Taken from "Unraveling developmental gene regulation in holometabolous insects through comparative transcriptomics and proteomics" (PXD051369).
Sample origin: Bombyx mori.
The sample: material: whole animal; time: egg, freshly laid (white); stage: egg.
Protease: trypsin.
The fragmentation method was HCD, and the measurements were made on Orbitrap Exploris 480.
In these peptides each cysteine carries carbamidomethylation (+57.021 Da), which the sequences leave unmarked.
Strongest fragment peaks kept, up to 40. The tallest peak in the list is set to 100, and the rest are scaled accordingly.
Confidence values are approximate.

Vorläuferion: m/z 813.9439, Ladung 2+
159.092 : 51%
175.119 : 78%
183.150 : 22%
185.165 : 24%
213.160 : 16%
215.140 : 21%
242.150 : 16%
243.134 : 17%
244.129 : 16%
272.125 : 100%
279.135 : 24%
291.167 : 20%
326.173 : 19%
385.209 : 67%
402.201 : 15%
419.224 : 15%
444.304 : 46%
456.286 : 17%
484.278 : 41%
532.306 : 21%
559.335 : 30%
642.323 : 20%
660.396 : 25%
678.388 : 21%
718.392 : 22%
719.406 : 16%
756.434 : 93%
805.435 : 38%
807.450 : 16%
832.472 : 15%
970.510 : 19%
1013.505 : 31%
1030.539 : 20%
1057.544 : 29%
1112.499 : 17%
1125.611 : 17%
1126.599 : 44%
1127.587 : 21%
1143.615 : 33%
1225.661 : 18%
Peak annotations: y1 = 175.12 | internal VL-CO = 185.17 | internal VL = 213.16 | internal IE-CO = 215.14 | internal IE = 243.13 | a3 = 244.13 | b3 = 272.13 | b4 = 385.21 | y3 = 444.30 | a5 = 456.29 | b5 = 484.28 | y4 = 559.34 | y11++ = 678.39 | y12-NH3++ = 719.41 | y13++ = 756.43 | p-NH3++ = 805.44 | y8-NH3 = 1013.51 | y8 = 1030.54 | y9-H2O = 1125.61 | y9 = 1143.62 | y10-NH3 = 1225.66
Hits:
  DGVLVINIEDDRIR (99%)
Mods: none; Elemental formula: C69H119N21O24; Bond coverage: 8 of 13; Neutral mass: 1625.873 Da